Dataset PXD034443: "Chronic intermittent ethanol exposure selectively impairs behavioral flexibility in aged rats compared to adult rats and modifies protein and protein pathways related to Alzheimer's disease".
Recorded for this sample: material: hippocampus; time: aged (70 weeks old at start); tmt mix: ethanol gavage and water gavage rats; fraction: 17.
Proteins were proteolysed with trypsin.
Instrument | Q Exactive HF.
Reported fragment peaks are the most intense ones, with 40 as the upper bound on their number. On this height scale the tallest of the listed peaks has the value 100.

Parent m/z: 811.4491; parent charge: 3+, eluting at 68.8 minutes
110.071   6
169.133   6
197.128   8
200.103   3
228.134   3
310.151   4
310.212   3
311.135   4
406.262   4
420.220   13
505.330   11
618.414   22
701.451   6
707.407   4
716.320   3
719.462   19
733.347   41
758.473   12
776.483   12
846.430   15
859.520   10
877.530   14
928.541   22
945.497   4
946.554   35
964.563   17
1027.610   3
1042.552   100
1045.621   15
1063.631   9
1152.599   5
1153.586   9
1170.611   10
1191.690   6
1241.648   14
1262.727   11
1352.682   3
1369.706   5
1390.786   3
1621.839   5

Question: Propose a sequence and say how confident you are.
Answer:
1) [TMTpro]-TVLTGTSVQAQPVLPTDSASR | almost certain

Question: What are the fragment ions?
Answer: PV-CO internal (169.133), PV internal (197.128), QA internal (200.103), VQ internal (228.134), PVL internal (310.212), b1 (406.262), y4 (420.220), b2 (505.330), b3 (618.414), b4-H2O (701.451), y7-NH3 (716.320), b4 (719.462), y7 (733.347), b5-H2O (758.473), b5 (776.483), y8 (846.430), b6-H2O (859.520), b6 (877.530), y9 (945.497), b7-H2O (946.554), b7 (964.563), y10 (1042.552), b8-H2O (1045.621), b8 (1063.631), y11-H2O (1152.599), y11-NH3 (1153.586), y11 (1170.611), b9 (1191.690), y12 (1241.648), b10 (1262.727), y13-NH3 (1352.682), y13 (1369.706), b11 (1390.786)

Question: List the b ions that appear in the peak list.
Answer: b1, b2, b3, b4, b5, b6, b7, b8, b9, b10 and b11.

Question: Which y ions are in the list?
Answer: y4, y7, y8, y9, y10, y11, y12 and y13.

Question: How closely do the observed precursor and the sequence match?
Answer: A theoretical m/z of 811.4487 puts the error at +0.5 ppm.

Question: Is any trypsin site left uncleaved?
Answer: It has none.